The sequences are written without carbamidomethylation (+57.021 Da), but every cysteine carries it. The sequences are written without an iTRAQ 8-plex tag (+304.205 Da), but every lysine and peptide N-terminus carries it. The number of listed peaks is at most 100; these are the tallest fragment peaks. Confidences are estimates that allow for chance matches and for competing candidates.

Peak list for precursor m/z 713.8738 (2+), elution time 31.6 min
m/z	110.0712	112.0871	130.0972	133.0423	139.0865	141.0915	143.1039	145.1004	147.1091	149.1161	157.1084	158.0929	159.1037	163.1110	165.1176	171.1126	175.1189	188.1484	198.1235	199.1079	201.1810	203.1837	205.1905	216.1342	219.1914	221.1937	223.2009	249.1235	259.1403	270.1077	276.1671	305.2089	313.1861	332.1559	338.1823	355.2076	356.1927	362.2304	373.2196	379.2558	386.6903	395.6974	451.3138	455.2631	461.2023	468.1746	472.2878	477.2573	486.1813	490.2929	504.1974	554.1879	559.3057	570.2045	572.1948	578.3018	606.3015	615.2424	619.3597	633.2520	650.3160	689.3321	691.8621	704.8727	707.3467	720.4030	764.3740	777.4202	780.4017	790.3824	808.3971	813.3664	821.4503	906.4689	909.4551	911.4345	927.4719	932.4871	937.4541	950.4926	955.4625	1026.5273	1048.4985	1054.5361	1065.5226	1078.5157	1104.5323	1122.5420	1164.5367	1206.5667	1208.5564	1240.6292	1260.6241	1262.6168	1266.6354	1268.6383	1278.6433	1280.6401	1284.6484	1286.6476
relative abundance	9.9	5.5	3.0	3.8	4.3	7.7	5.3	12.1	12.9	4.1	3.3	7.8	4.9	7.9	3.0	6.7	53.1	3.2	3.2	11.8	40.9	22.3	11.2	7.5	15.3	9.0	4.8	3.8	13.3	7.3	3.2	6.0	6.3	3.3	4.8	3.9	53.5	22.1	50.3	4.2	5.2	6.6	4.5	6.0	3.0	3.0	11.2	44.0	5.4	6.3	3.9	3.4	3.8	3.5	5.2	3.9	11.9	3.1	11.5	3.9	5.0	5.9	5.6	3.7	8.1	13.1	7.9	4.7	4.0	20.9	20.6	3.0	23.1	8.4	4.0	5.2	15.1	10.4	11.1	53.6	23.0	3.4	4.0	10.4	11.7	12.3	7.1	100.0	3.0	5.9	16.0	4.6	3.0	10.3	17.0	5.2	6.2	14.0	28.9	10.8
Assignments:
- 175.1189: y1
- 276.1671: y2
- 373.2196: y3
- 472.2878: y4
- 619.3597: y5
- 720.4030: y6
- 821.4503: y7
- 950.4926: y8
- 1065.5226: y9
- 362.2304: b1
- 477.2573: b2
- 606.3015: b3
- 707.3467: b4
- 808.3971: b5
- 955.4625: b6
- 1054.5361: b7
- 157.1084: y1-H2O
- 158.0929: y1-NH3
- 259.1403: y2-NH3
- 355.2076: y3-H2O
- 356.1927: y3-NH3
- 455.2631: y4-NH3
- 932.4871: y8-H2O
- 1048.4985: y9-NH3
- 689.3321: b4-H2O
- 790.3824: b5-H2O
- 937.4541: b6-H2O
- 578.3018: a3
- 780.4017: a5
- 927.4719: a6
- 704.8727: precursor-H2O²⁺
- 171.1126: internal PT-CO
- 199.1079: internal PT
- 249.1235: internal TF
- 112.0871: imm(R-NH3)
ID: GN[+0.9840]ETTFVPTR, very high
PTMs: deamidation on N2
Theoretical neutral mass: 1425.7407 Da
Precursor error: -5.3 ppm
Matched intensity: 49%
Bonds covered: 9 of 9
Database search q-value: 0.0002
Species: Capra hircus
Order not fixed by the main ion series: none

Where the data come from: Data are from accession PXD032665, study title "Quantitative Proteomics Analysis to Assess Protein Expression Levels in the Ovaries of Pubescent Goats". The sample under study is from Capra hircus. Recorded for this sample: strain: Anhui white goat; material: ovary; itraq mix: prepubertal and pubertal ovaries. Proteins were subjected to digestion with trypsin. Instrument: Q Exactive HF.